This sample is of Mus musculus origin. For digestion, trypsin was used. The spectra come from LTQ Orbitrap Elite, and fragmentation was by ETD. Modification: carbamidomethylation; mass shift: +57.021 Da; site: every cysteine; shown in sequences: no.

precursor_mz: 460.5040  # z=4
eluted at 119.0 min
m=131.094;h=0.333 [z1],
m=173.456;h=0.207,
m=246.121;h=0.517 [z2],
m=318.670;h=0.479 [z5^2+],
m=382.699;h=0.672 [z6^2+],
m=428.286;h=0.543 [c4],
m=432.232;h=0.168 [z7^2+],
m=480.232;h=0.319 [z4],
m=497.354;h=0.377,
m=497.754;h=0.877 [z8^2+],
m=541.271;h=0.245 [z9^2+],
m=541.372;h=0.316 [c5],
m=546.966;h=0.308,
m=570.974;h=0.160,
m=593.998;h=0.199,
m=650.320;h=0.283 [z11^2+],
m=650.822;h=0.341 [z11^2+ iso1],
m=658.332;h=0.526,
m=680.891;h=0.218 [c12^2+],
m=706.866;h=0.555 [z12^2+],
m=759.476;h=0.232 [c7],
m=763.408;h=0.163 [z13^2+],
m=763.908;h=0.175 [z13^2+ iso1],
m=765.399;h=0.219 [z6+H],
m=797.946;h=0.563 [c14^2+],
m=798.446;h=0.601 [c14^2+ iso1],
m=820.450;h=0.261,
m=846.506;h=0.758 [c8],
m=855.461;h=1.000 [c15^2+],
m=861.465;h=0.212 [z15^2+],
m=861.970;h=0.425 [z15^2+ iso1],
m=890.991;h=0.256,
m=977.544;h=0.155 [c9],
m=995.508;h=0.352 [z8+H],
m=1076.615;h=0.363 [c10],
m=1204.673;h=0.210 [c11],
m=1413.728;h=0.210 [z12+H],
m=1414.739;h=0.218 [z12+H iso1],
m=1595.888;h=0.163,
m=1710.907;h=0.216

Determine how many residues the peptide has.
Peptide length = 16 residues.

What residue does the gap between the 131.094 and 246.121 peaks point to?
Gap 115.027: aspartate (D), residue mass 115.027.

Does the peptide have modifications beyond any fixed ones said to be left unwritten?
No, there is none to report.

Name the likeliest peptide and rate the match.
  TVPLLFASMVQRHPDK | near certain